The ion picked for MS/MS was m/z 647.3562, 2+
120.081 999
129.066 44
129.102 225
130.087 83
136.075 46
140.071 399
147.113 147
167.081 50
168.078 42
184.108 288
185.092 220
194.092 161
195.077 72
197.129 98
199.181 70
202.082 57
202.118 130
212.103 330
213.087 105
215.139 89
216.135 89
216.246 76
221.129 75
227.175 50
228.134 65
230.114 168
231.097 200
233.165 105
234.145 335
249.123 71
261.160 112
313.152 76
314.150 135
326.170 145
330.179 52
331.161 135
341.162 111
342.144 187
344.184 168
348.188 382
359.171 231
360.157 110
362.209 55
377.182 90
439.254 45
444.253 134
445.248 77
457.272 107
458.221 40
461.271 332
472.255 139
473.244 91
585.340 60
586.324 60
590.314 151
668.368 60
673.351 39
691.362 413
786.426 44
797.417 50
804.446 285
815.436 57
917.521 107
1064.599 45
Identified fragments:
120.081: immonium F
129.102: y1-18
130.087: y1-17
147.113: y1
197.129: internal LT-18
199.181: internal LL-28
202.082: internal NS
202.118: a2
212.103: b2-18
213.087: b2-17
215.139: internal LT
216.135: y2-18
221.129: internal TF-28
227.175: internal LL
228.134: internal LN
230.114: b2
231.097: internal TE
233.165: internal FL-28
234.145: y2
249.123: internal TF
261.160: internal FL
326.170: internal LTE-18
330.179: y3-18
331.161: y3-17
344.184: internal LTE
348.188: y3
359.171: b3-18
360.157: b3-17
362.209: internal TFL
377.182: b3
458.221: internal TELN
461.271: y4
472.255: b4-18
473.244: b4-17
585.340: b5-18
586.324: b5-17
590.314: y5
673.351: y6-18
691.362: y6
804.446: y7
815.436: b7-18
917.521: y8
1064.599: y9
Likeliest peptide: QTFLLTELNSK - 99%
PTMs: none | Chemical formula: C58H96N14O19 | Intensity explained: 74% | Organism: Proteus mirabilis | Residues the ladder does not order: Q1-T2

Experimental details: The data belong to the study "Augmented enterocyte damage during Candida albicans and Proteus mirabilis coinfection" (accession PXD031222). Species in the dataset: Candida albicans and Proteus mirabilis HI4320. Experimental condition: strain: HI4320; medium: KBM cell culture medium; treatment: none (unconditioned medium); time: 5 h. The proteins were cleaved with trypsin. Mass spectrometer: Q Exactive HF.